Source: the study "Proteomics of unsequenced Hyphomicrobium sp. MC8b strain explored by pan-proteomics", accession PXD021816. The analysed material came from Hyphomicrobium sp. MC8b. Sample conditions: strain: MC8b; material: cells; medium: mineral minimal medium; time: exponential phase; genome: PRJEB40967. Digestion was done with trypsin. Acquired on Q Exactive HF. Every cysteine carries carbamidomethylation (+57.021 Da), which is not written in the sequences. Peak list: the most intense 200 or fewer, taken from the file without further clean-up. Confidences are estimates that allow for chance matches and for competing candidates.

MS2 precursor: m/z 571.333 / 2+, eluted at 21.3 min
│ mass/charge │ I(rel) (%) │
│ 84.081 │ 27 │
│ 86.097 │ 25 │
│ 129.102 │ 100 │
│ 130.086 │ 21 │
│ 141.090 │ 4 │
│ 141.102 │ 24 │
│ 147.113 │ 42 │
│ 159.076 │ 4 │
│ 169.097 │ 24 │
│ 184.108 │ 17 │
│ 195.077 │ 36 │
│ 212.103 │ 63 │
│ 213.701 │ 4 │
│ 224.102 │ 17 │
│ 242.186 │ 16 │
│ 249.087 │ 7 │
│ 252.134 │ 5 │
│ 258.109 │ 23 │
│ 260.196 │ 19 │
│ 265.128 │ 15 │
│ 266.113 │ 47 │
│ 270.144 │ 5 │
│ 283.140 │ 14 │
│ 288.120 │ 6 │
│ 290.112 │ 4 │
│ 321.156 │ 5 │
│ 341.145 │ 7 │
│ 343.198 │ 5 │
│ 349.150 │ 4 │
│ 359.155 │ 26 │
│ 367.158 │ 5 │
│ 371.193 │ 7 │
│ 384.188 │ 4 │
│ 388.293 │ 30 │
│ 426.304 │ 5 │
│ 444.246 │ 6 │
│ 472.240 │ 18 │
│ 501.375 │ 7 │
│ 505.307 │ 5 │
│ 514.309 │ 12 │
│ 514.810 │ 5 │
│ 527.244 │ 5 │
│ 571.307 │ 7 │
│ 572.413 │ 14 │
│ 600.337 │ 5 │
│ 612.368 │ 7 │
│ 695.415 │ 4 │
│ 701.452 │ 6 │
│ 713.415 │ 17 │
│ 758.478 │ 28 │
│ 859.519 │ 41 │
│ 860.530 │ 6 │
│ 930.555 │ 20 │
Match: NPATGEAIKIK
Confidence: 99%
Calculated mass: 1140.6503 Da | Share of listed intensity explained: 85% | Cleavages seen: 9 of 10 | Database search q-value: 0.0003 | Neutral mass: 1140.651 Da | Stretches of unproven order: E6-A7
Marked peaks: y1-H2O = 129.102, b2 = 212.103, b3-NH3 = 266.113, y1 = 147.113, y8 = 859.519, b2-NH3 = 195.077, y3 = 388.293, y7 = 758.478, Imm-K-NH3 = 84.081, internal ATGE = 359.155, Imm-L/I = 86.097, internal PA = 169.097, internal PA-CO = 141.102, internal GEA = 258.109, y1-NH3 = 130.086, y9 = 930.555, y2 = 260.196, a2 = 184.108, y2-H2O = 242.186, b3-H2O = 265.128, b3 = 283.140, y10(2+) = 514.309, internal GEAI = 371.193, y4 = 501.375, y8 isotope = 860.530, y6 = 701.452, internal TGE = 288.120, internal PATGEA = 527.244, internal AIKI = 426.304, y10(2+) isotope = 514.810, b4-NH3 = 367.158, internal PAT-H2O = 252.134, internal PAT = 270.144, y10-H2O(2+) = 505.307, b4 = 384.188, internal TG = 159.076